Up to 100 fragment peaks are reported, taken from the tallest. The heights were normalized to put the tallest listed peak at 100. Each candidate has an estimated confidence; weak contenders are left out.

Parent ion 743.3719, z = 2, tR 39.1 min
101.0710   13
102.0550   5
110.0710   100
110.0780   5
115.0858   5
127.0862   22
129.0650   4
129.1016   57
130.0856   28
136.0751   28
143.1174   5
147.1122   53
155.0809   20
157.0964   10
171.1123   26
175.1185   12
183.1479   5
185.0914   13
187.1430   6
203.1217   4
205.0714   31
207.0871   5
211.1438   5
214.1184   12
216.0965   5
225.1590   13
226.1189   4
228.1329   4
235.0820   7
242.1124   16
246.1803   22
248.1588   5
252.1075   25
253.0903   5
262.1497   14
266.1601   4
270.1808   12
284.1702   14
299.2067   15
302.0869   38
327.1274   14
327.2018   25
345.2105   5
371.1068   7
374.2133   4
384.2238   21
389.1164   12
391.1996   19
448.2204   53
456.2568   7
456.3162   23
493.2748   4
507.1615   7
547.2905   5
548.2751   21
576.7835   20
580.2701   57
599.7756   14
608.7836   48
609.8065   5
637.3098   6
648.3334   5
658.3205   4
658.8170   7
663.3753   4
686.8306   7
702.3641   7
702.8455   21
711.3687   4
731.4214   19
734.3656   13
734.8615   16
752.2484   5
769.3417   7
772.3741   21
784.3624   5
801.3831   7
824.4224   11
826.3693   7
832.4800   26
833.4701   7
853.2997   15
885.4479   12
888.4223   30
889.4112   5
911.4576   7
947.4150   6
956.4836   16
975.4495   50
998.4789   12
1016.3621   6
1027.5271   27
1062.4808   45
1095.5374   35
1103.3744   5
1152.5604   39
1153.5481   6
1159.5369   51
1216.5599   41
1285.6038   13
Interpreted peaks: y1 147.1122 | y3 391.1996 | y4 448.2204 | y5 547.2905 | y6 648.3334 | y7 801.3831 | y8 888.4223 | y9 975.4495 | y10 1062.4808 | y11 1159.5369 | y11^2+ 580.2701 | y12 1216.5599 | y12^2+ 608.7836 | y13^2+ 658.3205 | y14^2+ 686.8306 | b2 171.1123 | b3 270.1808 | b4 327.2018 | b12 1095.5374 | b12^2+ 548.2751 | y1-18 129.1016 | y1-17 130.0856 | y4-64 384.2238 | y7-17 784.3624 | y8-64 824.4224 | y9-64 911.4576 | y12-64 1152.5604 | y12-64^2+ 576.7835 | y12-18^2+ 599.7756 | b6-18 493.2748 | a2 143.1174 | a4 299.2067 | prec-64^2+ 711.3687 | prec-18^2+ 734.3656 | prec-17^2+ 734.8615 | int GP-28 127.0862 | int GP 155.0809 | int GV 157.0964 | int PS 185.0914 | int GVG 214.1184 | int GPS 242.1124 | H immonium 110.0710
Proposed peptide: IGVGPSSSH(ox)TVGPM(ox)K - 0.80 / IGVGPSSSH(ox)TVGP(ox)MK - 0.05
Localization is not certain.
Protein match: L-serine dehydratase (VC_1300, Q9KSF6)
Protein's organism: Vibrio cholerae

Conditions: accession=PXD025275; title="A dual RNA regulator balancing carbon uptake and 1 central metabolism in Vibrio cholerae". The origin of the sample is Vibrio cholerae O1 biovar El Tor str. N16961. Protein cleavage by trypsin. Mass spectrometer: Q Exactive Plus. Fragmentation method: HCD.